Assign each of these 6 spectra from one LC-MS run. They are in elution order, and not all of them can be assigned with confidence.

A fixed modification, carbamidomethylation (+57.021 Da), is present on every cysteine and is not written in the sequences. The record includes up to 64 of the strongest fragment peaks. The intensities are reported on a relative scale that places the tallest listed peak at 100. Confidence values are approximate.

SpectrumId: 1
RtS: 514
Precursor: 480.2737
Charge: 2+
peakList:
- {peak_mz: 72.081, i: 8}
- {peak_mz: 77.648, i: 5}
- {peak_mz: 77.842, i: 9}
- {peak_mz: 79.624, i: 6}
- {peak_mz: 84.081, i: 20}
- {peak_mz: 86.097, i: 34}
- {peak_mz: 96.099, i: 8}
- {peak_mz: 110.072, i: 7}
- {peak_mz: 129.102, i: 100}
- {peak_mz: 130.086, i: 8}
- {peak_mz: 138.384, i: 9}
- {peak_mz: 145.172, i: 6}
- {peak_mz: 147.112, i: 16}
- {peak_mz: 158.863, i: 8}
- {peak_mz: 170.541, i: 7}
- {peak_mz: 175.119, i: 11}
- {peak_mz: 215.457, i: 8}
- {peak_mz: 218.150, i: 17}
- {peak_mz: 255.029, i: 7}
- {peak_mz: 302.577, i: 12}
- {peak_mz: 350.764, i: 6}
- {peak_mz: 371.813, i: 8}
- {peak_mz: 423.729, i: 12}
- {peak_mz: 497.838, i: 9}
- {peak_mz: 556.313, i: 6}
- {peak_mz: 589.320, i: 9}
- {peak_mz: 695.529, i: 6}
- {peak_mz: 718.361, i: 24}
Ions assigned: no ion series assigned
Rank 1: not identified

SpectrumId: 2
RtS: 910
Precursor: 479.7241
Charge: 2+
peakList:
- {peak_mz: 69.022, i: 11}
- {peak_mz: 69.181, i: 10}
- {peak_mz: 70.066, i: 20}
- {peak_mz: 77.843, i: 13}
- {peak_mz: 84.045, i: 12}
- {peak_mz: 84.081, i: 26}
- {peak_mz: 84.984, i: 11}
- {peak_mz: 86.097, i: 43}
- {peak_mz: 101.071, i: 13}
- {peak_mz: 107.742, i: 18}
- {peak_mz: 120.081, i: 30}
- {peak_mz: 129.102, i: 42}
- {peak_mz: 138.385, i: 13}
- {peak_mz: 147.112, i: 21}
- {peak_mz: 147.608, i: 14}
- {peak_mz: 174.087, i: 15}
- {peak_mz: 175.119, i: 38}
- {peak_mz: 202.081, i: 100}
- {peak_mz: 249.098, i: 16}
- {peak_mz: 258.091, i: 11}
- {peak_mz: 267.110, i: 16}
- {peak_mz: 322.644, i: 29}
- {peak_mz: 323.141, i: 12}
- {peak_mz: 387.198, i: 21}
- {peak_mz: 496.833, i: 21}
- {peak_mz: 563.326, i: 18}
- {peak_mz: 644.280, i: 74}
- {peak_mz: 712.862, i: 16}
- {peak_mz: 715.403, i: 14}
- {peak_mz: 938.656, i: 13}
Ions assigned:
ion	m/z
P immonium	70.066
L/I immonium	86.097
a2	174.087
y1	175.119
b2	202.081
PC internal	258.091
y5 2+	322.644
y3	387.198
y5	644.280
Rank 1: SNLPCPDR
Certainty: 0.55

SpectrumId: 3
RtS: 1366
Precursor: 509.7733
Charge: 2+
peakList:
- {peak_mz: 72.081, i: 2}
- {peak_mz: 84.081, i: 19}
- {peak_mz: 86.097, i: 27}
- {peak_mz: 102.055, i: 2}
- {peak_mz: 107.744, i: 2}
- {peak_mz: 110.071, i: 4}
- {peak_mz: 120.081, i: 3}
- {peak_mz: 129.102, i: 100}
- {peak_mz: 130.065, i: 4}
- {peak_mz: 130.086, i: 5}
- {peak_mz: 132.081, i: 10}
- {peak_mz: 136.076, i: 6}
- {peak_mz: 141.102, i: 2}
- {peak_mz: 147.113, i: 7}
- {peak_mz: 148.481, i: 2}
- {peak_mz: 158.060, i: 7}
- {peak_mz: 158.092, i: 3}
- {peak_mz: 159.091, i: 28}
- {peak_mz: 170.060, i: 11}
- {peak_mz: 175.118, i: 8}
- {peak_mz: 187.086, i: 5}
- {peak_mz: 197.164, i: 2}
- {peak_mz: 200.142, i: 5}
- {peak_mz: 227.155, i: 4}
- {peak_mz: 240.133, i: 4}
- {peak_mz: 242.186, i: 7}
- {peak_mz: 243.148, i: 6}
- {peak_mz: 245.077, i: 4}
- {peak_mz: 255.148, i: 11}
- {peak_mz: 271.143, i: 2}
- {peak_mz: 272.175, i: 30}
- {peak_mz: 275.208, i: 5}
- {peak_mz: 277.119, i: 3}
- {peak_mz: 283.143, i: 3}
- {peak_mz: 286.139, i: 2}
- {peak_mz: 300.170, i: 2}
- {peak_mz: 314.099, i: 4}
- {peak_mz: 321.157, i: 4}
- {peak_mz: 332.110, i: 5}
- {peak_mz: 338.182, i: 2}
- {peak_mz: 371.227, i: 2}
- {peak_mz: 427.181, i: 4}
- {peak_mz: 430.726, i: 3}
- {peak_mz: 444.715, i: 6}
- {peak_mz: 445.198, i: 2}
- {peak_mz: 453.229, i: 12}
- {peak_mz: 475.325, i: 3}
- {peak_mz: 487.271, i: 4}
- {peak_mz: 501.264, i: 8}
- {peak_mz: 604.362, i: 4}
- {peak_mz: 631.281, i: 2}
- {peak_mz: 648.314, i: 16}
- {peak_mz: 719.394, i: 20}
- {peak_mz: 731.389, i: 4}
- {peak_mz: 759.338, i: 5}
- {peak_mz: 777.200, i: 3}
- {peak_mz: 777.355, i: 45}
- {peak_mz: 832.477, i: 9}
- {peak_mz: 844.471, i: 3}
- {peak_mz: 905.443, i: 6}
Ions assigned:
ion	m/z
K-NH3 immonium	84.081
L/I immonium	86.097
E immonium	102.055
F immonium	120.081
Y immonium	136.076
y1-NH3	158.092
y1	175.118
b2	242.186
y2-NH3	321.157
y2	338.182
b3	371.227
y6-NH3 2+	444.715
y6 2+	453.229
precursor-NH3 2+	501.264
y4-NH3	631.281
y4	648.314
y5-H2O	759.338
y5	777.355
y6	905.443
Rank 1: IKEFYYR
Certainty: 0.80

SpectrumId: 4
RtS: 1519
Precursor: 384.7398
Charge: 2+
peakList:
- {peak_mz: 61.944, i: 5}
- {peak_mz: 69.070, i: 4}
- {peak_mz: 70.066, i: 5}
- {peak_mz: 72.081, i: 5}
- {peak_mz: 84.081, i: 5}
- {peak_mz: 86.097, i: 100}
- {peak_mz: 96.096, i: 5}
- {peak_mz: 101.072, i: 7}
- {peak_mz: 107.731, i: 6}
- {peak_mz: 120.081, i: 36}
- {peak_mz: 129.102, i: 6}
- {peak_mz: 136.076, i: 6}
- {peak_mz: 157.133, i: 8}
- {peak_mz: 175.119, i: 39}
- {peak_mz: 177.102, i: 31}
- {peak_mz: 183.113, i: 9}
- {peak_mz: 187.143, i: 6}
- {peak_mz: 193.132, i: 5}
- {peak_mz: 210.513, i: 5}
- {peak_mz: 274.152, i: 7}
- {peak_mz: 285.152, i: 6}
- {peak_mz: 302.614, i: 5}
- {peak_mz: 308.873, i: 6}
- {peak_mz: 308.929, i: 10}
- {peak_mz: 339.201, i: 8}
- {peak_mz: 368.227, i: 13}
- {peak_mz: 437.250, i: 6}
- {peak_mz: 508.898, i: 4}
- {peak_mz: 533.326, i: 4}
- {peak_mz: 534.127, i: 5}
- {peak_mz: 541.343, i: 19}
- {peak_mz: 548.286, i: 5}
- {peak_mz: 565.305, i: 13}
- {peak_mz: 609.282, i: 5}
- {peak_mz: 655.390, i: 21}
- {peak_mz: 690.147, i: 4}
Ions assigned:
ion	m/z
P immonium	70.066
V immonium	72.081
L/I immonium	86.097
y1	175.119
b3	285.152
y3-NH3	368.227
y5	541.343
y6	655.390
Rank 1: INGVPLR
Certainty: 0.65

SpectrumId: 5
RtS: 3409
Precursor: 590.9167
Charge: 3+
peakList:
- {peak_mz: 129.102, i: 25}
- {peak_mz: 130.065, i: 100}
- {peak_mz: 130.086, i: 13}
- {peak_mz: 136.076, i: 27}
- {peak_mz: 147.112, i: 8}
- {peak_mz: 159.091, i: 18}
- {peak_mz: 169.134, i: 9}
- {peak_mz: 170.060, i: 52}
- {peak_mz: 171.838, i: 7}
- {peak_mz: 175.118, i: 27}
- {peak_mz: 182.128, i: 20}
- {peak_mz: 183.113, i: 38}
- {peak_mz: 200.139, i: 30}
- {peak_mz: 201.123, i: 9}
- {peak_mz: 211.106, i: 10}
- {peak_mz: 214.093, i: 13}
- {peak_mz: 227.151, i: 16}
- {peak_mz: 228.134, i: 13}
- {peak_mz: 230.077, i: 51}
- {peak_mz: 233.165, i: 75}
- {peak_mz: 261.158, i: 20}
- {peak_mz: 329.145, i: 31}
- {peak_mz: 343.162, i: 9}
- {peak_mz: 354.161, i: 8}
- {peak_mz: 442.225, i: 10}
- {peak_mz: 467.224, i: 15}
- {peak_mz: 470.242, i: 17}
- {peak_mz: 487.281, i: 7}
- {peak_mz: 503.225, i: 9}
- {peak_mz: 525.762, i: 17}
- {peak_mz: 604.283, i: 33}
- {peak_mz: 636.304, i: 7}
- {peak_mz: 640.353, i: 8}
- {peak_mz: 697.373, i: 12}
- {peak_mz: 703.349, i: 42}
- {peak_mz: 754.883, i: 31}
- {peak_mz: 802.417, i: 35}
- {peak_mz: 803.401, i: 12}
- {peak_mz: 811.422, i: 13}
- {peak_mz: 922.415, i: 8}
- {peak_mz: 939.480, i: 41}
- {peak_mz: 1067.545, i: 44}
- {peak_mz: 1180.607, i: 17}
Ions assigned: no ion series assigned
Rank 1: not identified
Several fragments fit a peptide of similar m/z: FLDNVIQHVVHYER, charge 3, m/z 590.31; its peaks: y1 175.118, b2 261.158, y3 467.224, y4 604.283, y5 703.349, y6 802.417, y7 939.480, y8 1067.545

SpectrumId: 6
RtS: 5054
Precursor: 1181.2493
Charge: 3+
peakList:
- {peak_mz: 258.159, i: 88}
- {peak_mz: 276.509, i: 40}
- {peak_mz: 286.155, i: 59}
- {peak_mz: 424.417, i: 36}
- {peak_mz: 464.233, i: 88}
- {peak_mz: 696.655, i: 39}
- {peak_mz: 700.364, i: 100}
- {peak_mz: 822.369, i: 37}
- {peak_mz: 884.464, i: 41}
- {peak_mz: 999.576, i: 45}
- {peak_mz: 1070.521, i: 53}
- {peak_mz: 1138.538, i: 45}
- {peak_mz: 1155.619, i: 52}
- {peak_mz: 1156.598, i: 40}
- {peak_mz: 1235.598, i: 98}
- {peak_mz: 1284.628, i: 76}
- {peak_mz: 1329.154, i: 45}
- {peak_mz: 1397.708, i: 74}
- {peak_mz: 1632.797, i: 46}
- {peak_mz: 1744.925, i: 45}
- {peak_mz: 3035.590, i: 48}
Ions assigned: no ion series assigned
Rank 1: not identified

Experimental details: Species sampled: Aspergillus brasiliensis CBS 101740. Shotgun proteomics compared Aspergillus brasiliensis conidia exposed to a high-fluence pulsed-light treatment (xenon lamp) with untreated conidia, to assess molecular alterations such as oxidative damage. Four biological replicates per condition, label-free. The sample: strain: CBS 101740; material: conidia; treatment: untreated control; dose: 0 J/cm2. The proteins were cleaved with trypsin. Which instrument? Q Exactive HF.